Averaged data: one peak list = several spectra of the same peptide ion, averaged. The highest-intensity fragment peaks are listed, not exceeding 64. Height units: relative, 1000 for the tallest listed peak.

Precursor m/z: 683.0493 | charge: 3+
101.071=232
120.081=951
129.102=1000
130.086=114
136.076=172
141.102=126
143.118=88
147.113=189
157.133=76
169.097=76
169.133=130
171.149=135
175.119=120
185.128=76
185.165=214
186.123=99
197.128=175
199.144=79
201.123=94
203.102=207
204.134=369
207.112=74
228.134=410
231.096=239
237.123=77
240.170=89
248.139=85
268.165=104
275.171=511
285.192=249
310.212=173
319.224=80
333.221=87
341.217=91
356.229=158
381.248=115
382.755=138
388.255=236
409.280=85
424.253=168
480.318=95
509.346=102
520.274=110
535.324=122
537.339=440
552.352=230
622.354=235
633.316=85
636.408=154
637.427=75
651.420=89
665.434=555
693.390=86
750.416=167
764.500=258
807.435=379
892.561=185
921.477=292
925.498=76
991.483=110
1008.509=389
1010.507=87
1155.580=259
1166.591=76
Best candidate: (+57.02)-VKAPVIVQFSNGGASFIAGK - fairly confident; or VK(+57.02)APVIVQFSNGGASFIAGK - doubtful
The fragments leave the site open.
Molecular formula: C94H151N25O26; Calculated mass: 2046.1262 Da; Backbone bonds with an ion: 17 of 19; From protein: Fructose-bisphosphate aldolase class 2 (fbaA, P0AB71); Order not fixed by the main ion series: V1-K2, P4-V5
Annotation (first sequence): 101.071 imm(Q); 120.081 imm(F); 129.102 a1; 130.086 y1-NH3; 141.102 int(AP-CO); 147.113 y1; 157.133 int(IA-CO); 169.097 int(AP); 169.133 int(PV-CO); 185.128 int(IA); 186.123 y2-H2O; 197.128 int(PV); 204.134 y2; 228.134 int(VQ); 268.165 y5^2; 275.171 y3; 285.192 b2; 310.212 int(PVI); 333.221 b6^2; 341.217 int(IVQ); 356.229 b3; 381.248 int(APVI); 382.755 b7^2; 388.255 y4; 409.280 int(PVIV); 535.324 y5; 537.339 int(PVIVQ); 552.352 b5; 622.354 y6; 633.316 y13-H2O^2; 665.434 b6; 693.390 y7; 750.416 y8; 764.500 b7; 807.435 y9; 892.561 b8; 921.477 y10; 991.483 y11-NH3; 1008.509 y11; 1155.580 y12

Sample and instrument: The analysed material came from Escherichia coli. Fragmentation method: HCD.